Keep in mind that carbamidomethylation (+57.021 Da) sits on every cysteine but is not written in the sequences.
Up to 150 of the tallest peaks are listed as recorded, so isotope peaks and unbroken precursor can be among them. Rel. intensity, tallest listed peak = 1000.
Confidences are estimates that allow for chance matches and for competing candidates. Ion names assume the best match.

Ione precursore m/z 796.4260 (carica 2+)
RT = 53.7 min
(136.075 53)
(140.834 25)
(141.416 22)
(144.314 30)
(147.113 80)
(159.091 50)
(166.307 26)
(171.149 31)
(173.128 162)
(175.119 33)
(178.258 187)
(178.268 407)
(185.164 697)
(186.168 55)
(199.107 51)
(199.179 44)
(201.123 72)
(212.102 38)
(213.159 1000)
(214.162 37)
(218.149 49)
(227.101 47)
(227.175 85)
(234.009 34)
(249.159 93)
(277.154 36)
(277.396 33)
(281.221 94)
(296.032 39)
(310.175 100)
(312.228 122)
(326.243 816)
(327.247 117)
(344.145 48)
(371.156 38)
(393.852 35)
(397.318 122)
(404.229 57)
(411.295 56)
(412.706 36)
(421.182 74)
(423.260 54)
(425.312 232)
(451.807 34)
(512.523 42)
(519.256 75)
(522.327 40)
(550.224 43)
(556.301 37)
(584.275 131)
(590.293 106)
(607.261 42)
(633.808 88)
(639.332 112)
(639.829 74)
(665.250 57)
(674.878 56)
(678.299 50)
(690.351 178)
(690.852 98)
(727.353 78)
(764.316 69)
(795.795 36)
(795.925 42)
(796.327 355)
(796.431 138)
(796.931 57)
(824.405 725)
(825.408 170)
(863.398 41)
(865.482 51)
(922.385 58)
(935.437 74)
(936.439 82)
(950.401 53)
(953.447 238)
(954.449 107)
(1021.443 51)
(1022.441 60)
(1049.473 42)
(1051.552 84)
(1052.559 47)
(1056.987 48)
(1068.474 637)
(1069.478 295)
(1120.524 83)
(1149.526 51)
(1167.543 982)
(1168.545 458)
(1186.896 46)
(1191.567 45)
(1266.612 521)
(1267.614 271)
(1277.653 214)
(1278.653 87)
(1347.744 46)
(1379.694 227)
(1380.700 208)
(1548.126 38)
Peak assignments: 213.159 b2, 1167.543 y10, 326.243 b3, 824.405 y7, 185.164 a2, 1068.474 y9, 1266.612 y11, 1168.545 y10+i, 1069.478 y9+i, 1267.614 y11+i, 953.447 y8, 425.312 b4, 1379.694 y12, 1380.700 y12+i, 690.351 y12^2, 825.408 y7+i, 796.431 prec^2, 584.275 y10^2, 312.228 LVV internal, 397.318 a4, 327.247 b3+i, 954.449 y8+i, 590.293 y5, 690.852 y12^2+i, 633.808 y11^2, 227.175 LL internal, 936.439 y8-H2O+i, 147.113 y1, 727.353 y6, 519.256 y4, 421.182 PHAD internal, 935.437 y8-H2O, 201.123 y2-NH3, 404.229 y3, 796.931 prec^2+i, 186.168 a2+i, 1149.526 y10-H2O, 199.107 EP-CO internal, 159.091 Imm-W, 678.299 PHADWA internal, 218.149 y2, 344.145 VDE internal, 227.101 EP internal, 199.179 LL-CO internal, 607.261 PHADW internal, 214.162 b2+i, 412.706 y7^2
Interpretation: VLLVVDEPHADWAK
Conf.: 99%
Formula: C74H114N18O21
Backbone bonds with an ion: 12 of 13
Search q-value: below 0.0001
From protein: Synapsin-2 (SYN2, A0A096MUZ6)
Neutral mass: 1590.837 Da
Stretches of unproven order: V1-L2

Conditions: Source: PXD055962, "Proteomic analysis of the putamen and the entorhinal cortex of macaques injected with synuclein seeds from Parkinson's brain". The sample was digested using trypsin. The fragmentation method was HCD, and the measurements were made on Orbitrap Fusion Lumos.